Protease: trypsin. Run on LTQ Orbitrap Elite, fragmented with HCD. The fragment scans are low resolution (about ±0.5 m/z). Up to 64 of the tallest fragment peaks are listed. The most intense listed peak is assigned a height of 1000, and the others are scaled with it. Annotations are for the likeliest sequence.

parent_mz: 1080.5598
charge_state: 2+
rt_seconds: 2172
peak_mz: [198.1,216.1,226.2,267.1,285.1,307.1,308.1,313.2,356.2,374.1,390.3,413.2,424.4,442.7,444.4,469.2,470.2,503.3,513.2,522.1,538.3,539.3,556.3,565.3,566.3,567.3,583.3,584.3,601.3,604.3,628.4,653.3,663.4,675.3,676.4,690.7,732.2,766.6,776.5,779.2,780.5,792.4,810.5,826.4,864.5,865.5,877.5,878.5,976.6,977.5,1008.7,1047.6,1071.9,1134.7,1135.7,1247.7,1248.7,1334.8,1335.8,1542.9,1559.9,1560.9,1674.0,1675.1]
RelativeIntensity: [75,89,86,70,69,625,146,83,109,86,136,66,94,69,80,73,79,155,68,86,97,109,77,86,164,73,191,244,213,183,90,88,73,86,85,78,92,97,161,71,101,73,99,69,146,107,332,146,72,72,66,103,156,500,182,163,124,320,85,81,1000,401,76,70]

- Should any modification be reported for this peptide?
  The answer is no.

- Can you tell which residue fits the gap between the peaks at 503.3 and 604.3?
  The gap amounts to 101.0; the matching residue is threonine (T) at residue mass 101.0.

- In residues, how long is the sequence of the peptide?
  Residue count: 21.

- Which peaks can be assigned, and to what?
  [(390.3, "y3"), (469.2, "b5-H2O"), (470.2, "b5-NH3"), (503.3, "y4"), (583.3, "b6-H2O"), (584.3, "b6-NH3"), (601.3, "b6"), (604.3, "y5"), (675.3, "y6"), (732.2, "y14^2"), (776.5, "y7"), (780.5, "y15^2"), (826.4, "b8"), (877.5, "y8"), (878.5, "y8 M+1"), (976.6, "y9"), (1008.7, "b10-H2O"), (1047.6, "y10"), (1071.9, "precursor-H2O^2"), (1134.7, "y11"), (1135.7, "y11 M+1"), (1247.7, "y12"), (1248.7, "y12 M+1"), (1334.8, "y13"), (1335.8, "y13 M+1"), (1542.9, "y15-NH3"), (1559.9, "y15"), (1560.9, "y15 M+1"), (1674.0, "y16"), (1675.1, "y16 M+1")]

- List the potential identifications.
  - IGTNTNPQSISAVTTATLNEK (firm, 99%)

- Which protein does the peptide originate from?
  serine-type D-Ala-D-Ala carboxypeptidase (Ccel_0520, B8I6L0, Ruminiclostridium cellulolyticum), residues 219 to 239.

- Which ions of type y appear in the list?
  y3, y4, y5, y6, y7, y8, y9, y10, y11, y12, y13, y14, y15 and y16.